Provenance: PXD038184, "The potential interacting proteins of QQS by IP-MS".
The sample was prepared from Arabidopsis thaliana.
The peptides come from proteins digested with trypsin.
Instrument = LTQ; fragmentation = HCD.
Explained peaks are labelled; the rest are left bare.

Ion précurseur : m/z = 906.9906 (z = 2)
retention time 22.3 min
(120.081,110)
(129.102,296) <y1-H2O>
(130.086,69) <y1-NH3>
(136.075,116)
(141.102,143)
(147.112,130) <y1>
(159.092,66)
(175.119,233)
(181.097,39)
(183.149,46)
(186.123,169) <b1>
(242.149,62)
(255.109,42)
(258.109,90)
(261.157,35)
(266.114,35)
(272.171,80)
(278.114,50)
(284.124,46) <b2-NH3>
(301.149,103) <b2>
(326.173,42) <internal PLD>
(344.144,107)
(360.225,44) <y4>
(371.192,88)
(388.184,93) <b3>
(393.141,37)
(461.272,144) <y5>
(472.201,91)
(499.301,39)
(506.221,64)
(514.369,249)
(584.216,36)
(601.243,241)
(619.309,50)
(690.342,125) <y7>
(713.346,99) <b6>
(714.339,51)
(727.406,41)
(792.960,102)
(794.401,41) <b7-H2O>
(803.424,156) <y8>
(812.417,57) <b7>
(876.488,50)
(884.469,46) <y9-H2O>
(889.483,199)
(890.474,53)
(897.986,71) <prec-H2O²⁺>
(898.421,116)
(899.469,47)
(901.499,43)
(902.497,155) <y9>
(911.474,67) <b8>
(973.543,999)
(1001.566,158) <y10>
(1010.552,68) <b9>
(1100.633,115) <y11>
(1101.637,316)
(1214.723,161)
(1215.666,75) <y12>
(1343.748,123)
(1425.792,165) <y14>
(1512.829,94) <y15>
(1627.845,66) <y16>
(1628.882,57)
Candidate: (cam)-KDSPLDVVVINDTGGVK 0.85
Molecular formula: C78H133N21O28
Monoisotopic mass: 1811.9629 Da
Share of listed intensity explained: 37%
Bond coverage: 12 of 16
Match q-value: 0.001
Residues whose order the peaks leave open: P4-L5, N11-D12, G14-V16